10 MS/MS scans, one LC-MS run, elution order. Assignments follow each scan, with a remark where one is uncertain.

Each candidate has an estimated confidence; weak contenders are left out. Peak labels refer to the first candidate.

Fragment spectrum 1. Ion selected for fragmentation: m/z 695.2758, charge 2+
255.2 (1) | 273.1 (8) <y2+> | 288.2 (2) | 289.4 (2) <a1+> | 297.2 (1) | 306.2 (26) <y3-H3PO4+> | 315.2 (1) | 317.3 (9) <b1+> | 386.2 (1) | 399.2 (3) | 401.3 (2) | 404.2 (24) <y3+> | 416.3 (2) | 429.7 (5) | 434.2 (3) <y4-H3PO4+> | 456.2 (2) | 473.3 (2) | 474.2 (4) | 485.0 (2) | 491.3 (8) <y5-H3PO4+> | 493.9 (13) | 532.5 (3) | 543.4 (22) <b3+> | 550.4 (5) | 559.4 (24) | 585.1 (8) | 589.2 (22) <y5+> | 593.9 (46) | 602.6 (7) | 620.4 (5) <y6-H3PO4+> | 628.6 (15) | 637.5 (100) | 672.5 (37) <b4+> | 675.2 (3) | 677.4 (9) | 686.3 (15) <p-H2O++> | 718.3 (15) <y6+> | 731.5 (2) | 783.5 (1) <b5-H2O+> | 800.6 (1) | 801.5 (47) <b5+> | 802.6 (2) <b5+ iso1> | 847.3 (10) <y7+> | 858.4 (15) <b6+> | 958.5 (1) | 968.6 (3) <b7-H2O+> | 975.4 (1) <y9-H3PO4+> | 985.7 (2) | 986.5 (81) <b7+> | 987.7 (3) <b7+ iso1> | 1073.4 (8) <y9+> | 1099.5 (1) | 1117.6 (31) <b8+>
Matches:
1) (tmt)-SPEEEGQMSS(ph)	98%
Theoretical neutral mass: 1388.5370 Da
Precursor error: +0.0 ppm
Matched intensity: 60%
Backbone bonds with an ion: 7 of 9

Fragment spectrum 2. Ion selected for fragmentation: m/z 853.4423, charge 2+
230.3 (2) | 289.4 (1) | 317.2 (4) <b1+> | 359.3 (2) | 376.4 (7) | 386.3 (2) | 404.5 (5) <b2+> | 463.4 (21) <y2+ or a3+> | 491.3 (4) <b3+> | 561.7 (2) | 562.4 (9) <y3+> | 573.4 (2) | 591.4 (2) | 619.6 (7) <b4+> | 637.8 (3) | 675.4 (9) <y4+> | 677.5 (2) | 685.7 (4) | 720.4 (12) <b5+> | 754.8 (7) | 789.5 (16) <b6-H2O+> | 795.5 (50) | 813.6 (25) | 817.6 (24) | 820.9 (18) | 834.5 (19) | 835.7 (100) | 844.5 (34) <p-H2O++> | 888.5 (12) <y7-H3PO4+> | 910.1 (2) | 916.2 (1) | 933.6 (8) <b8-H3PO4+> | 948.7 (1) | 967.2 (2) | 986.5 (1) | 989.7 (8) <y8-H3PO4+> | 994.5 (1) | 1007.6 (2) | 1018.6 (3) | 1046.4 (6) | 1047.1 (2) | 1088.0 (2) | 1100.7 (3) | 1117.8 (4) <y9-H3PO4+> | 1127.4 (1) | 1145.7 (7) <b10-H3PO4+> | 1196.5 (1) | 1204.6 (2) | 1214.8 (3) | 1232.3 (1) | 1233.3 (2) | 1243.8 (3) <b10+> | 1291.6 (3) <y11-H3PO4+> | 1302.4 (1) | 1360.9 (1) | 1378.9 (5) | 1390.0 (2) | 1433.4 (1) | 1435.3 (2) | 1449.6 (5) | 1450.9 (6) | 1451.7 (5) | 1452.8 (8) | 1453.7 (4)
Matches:
1) (tmt)-SSSQTSGS(ph)LVSK(tmt)	70%
2) (tmt)-SSSQTS(ph)GSLVSK(tmt)	25%
Positional isomers that this scan does not fully resolve.

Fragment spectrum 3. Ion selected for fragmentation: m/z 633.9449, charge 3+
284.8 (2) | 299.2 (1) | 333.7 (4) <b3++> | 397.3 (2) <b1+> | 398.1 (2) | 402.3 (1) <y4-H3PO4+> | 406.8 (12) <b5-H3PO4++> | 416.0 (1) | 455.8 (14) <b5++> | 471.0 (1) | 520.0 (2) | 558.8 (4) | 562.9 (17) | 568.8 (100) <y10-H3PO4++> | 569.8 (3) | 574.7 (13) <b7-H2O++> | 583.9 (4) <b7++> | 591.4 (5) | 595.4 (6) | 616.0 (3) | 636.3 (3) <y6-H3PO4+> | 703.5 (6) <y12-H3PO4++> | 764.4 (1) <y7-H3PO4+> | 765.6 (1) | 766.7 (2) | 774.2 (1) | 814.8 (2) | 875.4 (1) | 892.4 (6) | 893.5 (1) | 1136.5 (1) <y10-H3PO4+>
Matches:
1) (tmt)-S(ph)LREDQQSFTGS(ph)R	70%
2) (tmt)-S(ph)LREDQQSFT(ph)GSR	15%
3) (tmt)-S(ph)LREDQQS(ph)FTGSR	10%
Positional isomers that this scan does not fully resolve.

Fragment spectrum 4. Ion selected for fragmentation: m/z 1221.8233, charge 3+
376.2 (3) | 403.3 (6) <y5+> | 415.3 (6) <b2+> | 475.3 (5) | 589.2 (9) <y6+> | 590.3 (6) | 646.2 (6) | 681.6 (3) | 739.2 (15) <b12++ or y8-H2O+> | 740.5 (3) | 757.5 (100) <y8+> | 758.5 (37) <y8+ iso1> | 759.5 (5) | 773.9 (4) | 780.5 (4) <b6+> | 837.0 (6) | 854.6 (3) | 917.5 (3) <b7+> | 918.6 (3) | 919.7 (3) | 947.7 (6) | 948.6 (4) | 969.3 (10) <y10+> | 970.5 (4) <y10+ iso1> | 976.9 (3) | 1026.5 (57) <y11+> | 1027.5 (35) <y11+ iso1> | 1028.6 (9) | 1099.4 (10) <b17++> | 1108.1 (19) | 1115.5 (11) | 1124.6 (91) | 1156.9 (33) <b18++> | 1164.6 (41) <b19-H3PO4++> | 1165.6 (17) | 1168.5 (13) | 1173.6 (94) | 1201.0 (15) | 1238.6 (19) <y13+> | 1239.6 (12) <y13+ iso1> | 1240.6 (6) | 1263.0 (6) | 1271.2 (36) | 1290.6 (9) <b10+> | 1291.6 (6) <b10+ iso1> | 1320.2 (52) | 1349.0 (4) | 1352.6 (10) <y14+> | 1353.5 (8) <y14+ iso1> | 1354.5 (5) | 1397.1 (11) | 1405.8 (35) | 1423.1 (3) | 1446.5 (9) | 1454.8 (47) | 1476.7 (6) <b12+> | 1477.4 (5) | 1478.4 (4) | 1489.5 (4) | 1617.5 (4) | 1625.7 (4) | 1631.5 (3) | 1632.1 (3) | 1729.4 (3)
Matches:
1) (tmt)-GQPGPNHEEDADS(ph)YENM(ox)DNPDGPDPAWGGGGR	95%
2) (tmt)-GQPGPNHEEDADSY(ph)ENM(ox)DNPDGPDPAWGGGGR	5%
Positional isomers that this scan does not fully resolve.
Theoretical neutral mass: 3662.4481 Da
Precursor error: +0.0 ppm
Matched intensity: 43%
Backbone bonds with an ion: 13 of 31

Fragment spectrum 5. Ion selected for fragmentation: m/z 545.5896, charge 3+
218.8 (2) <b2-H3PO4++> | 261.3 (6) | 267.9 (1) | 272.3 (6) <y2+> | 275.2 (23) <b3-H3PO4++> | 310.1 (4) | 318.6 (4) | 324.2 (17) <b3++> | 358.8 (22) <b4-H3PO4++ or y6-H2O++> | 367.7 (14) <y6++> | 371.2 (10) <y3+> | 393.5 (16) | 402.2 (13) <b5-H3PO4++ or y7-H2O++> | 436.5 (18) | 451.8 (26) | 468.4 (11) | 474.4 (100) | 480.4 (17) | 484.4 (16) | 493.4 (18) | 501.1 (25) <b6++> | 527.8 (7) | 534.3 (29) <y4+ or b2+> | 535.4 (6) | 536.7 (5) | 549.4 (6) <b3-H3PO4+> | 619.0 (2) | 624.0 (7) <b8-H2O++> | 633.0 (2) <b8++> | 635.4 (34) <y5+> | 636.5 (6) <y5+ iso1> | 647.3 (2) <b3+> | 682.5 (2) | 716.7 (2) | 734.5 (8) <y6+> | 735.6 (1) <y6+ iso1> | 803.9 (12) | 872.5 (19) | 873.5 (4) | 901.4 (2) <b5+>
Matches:
1) (tmt)-HS(ph)LS(ph)SVTYVPR	65%
2) (tmt)-HS(ph)LSS(ph)VTYVPR	30%
Positional isomers that this scan does not fully resolve.

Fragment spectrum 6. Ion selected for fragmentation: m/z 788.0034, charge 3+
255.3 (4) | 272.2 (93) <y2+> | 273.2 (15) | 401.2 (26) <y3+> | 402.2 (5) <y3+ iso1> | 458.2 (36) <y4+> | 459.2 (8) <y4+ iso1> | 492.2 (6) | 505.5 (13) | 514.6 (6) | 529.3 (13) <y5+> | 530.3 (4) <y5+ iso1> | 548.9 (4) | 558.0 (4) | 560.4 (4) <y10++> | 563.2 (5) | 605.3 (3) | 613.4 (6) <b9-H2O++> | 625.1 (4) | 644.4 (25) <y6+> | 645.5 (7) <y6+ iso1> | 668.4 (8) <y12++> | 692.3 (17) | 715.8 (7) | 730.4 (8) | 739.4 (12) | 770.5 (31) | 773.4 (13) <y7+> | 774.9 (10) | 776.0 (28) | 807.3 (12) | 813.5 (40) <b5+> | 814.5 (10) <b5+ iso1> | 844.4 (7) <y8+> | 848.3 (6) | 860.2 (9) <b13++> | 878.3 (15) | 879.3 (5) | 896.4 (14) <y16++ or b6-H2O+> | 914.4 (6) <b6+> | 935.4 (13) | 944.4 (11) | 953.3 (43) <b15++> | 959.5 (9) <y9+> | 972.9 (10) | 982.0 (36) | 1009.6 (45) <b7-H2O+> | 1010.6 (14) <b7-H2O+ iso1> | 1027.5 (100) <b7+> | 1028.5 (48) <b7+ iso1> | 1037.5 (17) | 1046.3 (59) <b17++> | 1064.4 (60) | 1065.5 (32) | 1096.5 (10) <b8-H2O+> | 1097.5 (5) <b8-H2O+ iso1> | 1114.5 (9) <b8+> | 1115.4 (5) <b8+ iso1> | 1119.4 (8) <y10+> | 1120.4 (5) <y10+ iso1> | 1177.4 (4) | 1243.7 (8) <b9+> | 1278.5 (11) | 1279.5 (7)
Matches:
1) (tmt)-SSS(ph)EITLSEC(cam)DAEDAGEPR	50%
2) (tmt)-SS(ph)SEITLSEC(cam)DAEDAGEPR	40%
3) (tmt)-S(ph)SSEITLSEC(cam)DAEDAGEPR	10%
Positional isomers that this scan does not fully resolve.

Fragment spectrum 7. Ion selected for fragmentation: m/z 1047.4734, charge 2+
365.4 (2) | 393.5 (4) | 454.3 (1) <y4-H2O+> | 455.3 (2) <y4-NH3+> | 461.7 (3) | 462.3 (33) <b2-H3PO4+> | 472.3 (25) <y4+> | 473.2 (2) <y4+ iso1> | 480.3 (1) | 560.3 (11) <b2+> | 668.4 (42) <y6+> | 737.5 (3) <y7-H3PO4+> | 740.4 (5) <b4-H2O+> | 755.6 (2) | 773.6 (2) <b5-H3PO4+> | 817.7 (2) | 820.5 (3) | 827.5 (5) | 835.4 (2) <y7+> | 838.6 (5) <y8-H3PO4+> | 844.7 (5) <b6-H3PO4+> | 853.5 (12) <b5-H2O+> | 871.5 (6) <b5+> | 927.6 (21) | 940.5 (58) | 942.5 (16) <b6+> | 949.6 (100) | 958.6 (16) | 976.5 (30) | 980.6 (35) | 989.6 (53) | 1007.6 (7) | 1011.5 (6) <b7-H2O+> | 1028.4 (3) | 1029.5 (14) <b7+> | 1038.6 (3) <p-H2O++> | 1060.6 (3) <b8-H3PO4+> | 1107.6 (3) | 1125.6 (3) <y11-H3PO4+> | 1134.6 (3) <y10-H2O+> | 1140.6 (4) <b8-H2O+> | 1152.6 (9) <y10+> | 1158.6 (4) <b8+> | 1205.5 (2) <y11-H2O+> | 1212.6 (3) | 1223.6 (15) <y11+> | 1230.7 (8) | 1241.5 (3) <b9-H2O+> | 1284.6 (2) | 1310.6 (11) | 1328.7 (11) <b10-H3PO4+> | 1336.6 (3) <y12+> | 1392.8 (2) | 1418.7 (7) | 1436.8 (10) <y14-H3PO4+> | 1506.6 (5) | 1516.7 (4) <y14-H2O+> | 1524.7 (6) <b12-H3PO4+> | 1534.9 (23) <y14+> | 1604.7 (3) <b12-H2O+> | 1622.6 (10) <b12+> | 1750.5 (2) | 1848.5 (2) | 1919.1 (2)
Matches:
1) (tmt)-YS(ph)PTLASETS(ph)PVPEAR	95%
Theoretical neutral mass: 2092.9322 Da
Precursor error: +0.0 ppm
Matched intensity: 44%
Backbone bonds with an ion: 9 of 15

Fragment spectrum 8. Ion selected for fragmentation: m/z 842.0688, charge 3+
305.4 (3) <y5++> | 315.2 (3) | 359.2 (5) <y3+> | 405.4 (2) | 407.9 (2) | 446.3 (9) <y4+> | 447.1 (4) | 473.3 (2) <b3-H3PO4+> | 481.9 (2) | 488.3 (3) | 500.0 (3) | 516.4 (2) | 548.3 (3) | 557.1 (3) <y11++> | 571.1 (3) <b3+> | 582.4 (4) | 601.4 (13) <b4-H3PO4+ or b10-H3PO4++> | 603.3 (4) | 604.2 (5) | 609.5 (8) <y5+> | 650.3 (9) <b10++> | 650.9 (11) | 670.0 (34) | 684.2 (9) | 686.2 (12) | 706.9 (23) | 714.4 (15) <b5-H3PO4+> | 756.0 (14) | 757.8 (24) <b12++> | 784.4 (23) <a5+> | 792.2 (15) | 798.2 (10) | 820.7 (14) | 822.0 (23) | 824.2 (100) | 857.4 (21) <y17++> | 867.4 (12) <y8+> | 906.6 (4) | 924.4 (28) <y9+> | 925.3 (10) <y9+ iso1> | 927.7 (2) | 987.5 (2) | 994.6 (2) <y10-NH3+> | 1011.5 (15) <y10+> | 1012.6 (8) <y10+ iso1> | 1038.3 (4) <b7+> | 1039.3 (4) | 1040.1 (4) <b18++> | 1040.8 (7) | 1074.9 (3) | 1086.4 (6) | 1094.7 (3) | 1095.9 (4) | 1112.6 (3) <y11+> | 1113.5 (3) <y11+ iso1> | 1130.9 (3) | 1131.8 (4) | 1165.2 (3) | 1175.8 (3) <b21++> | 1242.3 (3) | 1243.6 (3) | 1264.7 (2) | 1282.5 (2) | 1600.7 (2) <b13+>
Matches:
1) (tmt)-SSS(ph)QIPEGFGLTSGGSNYSLAR	35%
2) (tmt)-S(ph)SSQIPEGFGLTSGGSNYSLAR	30%
3) (tmt)-SS(ph)SQIPEGFGLTSGGSNYSLAR	30%
Positional isomers that this scan does not fully resolve.

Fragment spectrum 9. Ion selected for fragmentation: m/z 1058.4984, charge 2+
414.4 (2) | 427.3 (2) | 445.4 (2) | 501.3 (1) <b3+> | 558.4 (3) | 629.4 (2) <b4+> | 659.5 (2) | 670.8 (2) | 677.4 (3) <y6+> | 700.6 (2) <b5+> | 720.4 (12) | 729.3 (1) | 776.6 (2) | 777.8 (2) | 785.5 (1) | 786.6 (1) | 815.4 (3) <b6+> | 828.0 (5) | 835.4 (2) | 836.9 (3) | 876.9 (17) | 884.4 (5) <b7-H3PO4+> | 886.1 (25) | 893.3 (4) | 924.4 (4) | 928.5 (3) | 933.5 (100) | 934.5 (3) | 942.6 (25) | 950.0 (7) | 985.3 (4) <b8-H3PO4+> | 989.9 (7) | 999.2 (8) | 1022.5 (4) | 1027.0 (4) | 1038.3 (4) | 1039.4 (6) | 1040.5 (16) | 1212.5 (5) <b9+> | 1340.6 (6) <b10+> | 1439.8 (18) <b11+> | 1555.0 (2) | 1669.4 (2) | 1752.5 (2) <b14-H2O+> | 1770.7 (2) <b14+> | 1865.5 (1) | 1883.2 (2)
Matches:
1) (tmt)-LASQADS(ph)TEQVDDTILT	90%
2) (tmt)-LASQADST(ph)EQVDDTILT	10%
Positional isomers that this scan does not fully resolve.
Theoretical neutral mass: 2114.9823 Da
Precursor error: -0.0 ppm
Matched intensity: 16%
Backbone bonds with an ion: 8 of 16

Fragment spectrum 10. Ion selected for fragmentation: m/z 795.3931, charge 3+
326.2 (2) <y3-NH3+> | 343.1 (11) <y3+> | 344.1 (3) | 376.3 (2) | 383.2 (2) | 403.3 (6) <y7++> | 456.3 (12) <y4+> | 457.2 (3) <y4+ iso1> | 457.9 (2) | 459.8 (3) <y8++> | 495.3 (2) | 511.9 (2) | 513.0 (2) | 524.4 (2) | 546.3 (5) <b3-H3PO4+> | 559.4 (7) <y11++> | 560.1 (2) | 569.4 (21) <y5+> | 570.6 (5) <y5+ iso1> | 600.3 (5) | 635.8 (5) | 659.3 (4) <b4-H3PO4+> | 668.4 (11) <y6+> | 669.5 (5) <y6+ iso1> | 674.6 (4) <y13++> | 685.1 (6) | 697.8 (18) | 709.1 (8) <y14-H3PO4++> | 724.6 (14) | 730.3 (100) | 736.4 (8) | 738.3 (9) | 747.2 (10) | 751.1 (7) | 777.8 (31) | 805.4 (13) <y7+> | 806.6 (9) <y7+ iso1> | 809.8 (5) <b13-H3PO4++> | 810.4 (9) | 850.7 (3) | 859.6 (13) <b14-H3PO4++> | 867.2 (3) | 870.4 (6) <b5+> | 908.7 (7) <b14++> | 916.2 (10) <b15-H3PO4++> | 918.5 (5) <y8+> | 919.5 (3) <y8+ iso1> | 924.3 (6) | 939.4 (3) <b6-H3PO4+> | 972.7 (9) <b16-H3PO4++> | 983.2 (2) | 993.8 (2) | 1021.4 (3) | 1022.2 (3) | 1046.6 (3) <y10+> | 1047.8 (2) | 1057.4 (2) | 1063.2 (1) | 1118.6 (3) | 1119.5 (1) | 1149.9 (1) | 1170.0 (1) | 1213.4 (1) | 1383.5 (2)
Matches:
1) (tmt)-SC(cam)S(ph)LLS(ph)TEAGALHVLLPAR	65%
2) (tmt)-S(ph)C(cam)SLLS(ph)TEAGALHVLLPAR	30%
Positional isomers that this scan does not fully resolve.

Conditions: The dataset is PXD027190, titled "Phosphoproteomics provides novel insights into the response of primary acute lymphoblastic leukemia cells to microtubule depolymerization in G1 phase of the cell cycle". Sample: Homo sapiens. The sample: strain: ALL-5 primary acute lymphoblastic leukemia cells; material: cells (G1 phase, elutriated); health: acute lymphoblastic leukemia; medium: Iscove's Modified Dulbecco's Medium with supplements; extract: phosphopeptide enriched (TiO2 and Fe-NTA). Protease: trypsin. Run on Orbitrap Fusion Lumos. The fragment scans are low resolution (about ±0.5 m/z).